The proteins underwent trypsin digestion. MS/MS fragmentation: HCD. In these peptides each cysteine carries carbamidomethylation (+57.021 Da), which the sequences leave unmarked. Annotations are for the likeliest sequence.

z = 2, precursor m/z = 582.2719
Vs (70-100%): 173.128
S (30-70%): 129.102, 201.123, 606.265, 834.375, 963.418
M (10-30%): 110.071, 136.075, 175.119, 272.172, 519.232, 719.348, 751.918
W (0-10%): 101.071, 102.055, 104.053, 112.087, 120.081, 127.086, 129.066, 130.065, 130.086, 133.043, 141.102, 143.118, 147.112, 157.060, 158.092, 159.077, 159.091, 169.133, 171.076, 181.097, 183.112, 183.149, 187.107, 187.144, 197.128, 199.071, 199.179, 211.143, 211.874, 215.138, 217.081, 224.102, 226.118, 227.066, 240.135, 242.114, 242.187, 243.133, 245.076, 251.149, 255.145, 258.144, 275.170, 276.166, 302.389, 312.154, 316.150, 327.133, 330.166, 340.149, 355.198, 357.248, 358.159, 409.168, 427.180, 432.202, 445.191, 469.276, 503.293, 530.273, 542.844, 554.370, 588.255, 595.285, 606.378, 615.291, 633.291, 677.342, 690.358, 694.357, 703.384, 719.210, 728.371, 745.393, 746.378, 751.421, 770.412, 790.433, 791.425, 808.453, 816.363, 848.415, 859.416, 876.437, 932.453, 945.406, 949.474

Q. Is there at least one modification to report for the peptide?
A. No.

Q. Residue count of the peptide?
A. 10 residues long.

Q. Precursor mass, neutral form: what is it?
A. 1162.529 Da, which is the difference m/z − 1.00728 multiplied by 2.

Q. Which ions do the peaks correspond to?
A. 173.128 -> a_2, 606.265 -> y_5, 963.418 -> y_8, 201.123 -> b_2, 834.375 -> y_7, 719.348 -> y_6, 519.232 -> y_4, 175.119 -> y_1, 272.172 -> y_2, 432.202 -> y_3, 445.191 -> b_4, 255.145 -> y_2-NH3, 102.055 -> imm(E), 945.406 -> y_8-H2O, 245.076 -> internal ED, 427.180 -> b_4-H2O, 215.138 -> internal LE-CO, 330.166 -> b_3, 358.159 -> internal LED, 340.149 -> internal LED-H2O, 158.092 -> y_1-NH3, 243.133 -> internal LE, 227.066 -> internal ED-H2O, 816.363 -> y_7-H2O, 217.081 -> internal ED-CO, 588.255 -> y_5-H2O, 112.087 -> imm(R-NH3), 312.154 -> b_3-H2O, 183.112 -> b_2-H2O, 316.150 -> internal DLS, 133.043 -> imm(C(cam))

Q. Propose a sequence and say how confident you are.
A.
  SLEDLSSCPR (0.99)

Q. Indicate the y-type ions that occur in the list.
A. y1, y2, y3, y4, y5, y6, y7 and y8.

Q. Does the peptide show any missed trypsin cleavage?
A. No.

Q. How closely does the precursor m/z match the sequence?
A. Expected m/z 582.2717; deviation +0.4 ppm.